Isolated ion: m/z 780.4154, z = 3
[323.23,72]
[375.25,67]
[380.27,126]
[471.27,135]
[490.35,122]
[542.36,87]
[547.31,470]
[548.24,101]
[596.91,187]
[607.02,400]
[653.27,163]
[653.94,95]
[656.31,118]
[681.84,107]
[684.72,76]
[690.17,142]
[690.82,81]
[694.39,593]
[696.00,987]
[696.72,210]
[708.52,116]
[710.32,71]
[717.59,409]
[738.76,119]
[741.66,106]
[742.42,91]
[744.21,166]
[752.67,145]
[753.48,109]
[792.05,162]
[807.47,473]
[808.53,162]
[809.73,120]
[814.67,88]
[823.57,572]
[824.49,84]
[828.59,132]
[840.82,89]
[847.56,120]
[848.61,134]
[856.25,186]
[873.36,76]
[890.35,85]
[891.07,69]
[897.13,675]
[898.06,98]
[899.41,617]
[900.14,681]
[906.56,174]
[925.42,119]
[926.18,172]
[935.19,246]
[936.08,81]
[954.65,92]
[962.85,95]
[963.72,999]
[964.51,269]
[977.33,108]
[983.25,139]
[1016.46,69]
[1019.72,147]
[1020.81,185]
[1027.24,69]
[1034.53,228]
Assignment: SGHLGLPLGC[+57.0215]AEIGAVLFGDSLR (probable)
Mods: carbamidomethylation on C10
Molecular formula: C103H167N29O31S
Calculated mass: 2338.2104 Da
Cleavages seen: 9 of 22
Protein match: Transketolase (A6YAZ6)
Measured neutral mass: 2338.224 Da
Assigned peaks:
897.13,b_18^2+
694.39,y_6
823.57,b_17^2+
807.47,y_7
547.31,y_5
717.59,b_15^2+
1034.53,y_10
596.91,b_12^2+
906.56,y_8
653.27,b_13^2+
808.53,y_7 13C
983.25,b_20^2+
490.35,y_4
925.42,b_19^2+
708.52,b_15-18^2+
681.84,b_14^2+
548.24,y_5 13C
1016.46,y_10-18
375.25,y_3

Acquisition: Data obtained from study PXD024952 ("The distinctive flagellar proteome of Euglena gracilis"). Sample: Euglena gracilis. Experimental condition: strain: Z1; medium: Hutner's medium; material: flagellar fraction. Protease for the digest: trypsin. MS instrument: LTQ Orbitrap Velos | fragmentation: CID. MS2 resolution: low (0.5 m/z tolerance).